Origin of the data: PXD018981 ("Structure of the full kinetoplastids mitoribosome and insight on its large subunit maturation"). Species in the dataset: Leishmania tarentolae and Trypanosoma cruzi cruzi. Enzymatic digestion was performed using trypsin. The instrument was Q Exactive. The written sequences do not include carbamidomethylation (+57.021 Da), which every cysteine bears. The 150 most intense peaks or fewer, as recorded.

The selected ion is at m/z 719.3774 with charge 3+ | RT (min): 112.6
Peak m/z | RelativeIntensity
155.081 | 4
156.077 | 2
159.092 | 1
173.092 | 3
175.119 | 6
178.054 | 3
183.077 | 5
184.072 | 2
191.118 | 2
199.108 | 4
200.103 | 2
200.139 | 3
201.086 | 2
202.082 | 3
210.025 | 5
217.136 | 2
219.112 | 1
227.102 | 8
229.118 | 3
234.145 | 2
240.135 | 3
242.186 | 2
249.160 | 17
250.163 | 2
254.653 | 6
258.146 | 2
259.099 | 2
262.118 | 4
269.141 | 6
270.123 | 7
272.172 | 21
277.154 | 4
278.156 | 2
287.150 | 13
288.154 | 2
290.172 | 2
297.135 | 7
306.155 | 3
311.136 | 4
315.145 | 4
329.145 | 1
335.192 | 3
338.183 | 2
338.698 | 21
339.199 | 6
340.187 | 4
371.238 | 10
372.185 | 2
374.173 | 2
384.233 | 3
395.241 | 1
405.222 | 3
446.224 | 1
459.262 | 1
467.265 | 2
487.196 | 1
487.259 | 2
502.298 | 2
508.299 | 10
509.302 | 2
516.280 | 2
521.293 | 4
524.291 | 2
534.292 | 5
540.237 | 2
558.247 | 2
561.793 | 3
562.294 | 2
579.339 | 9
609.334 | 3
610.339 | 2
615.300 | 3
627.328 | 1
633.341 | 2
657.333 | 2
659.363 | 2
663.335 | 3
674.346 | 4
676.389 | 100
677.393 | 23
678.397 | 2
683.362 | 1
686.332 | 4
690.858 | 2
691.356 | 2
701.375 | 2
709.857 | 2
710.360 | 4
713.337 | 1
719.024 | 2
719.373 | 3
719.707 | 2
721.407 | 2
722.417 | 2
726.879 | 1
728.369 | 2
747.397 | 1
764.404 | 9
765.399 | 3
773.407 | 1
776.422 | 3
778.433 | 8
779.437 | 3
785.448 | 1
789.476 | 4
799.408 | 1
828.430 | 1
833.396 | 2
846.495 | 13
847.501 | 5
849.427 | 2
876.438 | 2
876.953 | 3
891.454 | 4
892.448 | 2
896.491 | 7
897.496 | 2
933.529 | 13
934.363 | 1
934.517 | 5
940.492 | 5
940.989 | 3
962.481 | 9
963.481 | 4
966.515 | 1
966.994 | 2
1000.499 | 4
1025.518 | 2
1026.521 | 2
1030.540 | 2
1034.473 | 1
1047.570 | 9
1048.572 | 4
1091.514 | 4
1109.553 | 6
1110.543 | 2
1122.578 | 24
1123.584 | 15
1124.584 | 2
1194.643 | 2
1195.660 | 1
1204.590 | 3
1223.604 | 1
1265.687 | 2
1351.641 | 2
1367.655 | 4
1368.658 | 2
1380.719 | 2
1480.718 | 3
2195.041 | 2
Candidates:
- YLKEELDAFNSGLPAHVPR (99%)
Theoretical neutral mass: 2155.1062 Da; Mass error: +1.9 ppm; Intensity explained: 59%; Bond coverage: 17 of 18; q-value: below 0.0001; Taxon: Leishmania tarentolae; Observed mass: 2155.110 Da; Residues whose order the peaks leave open: Y1-L2
Annotation: 175.119 = y1; 272.172 = y2; 371.238 = y3; 508.299 = y4; 254.653 = y4^2; 579.339 = y5; 290.172 = y5^2; 676.389 = y6; 338.698 = y6^2; 789.476 = y7; 395.241 = y7^2; 846.495 = y8; 933.529 = y9; 467.265 = y9^2; 1047.570 = y10; 524.291 = y10^2; 1194.643 = y11; 1265.687 = y12; 633.341 = y12^2; 1380.719 = y13; 690.858 = y13^2; 747.397 = y14^2; 876.438 = y16^2; 940.492 = y17^2; 627.328 = y17^3; 277.154 = b2; 534.292 = b4; 663.335 = b5; 776.422 = b6; 891.454 = b7; 446.224 = b7^2; 962.481 = b8; 1109.553 = b9; 1223.604 = b10; 1367.655 = b12; 1480.718 = b13; 659.363 = y6-NH3; 1030.540 = y10-NH3; 516.280 = b4-H2O; 249.160 = a2; 719.373 = parent^3; 184.072 = internal-NS-H2O; 191.118 = internal-AF-CO; 202.082 = internal-NS; 219.112 = internal-AF; 229.118 = internal-LD; 240.135 = internal-KE-H2O; 242.186 = internal-LK; 258.146 = internal-KE; 262.118 = internal-FN; 306.155 = internal-PAH; 372.185 = internal-NSGL; 405.222 = internal-PAHV; 250.163 = a2 M+1; 339.199 = y6^2 M+1; 509.302 = y4 M+1; 677.393 = y6 M+1; 678.397 = y6 M+2; 691.356 = y13^2 M+1; 719.707 = parent^3 M+1; 847.501 = y8 M+1; 940.989 = y17^2 M+1; 963.481 = b8 M+1; 1048.572 = y10 M+1; 1368.658 = b12 M+1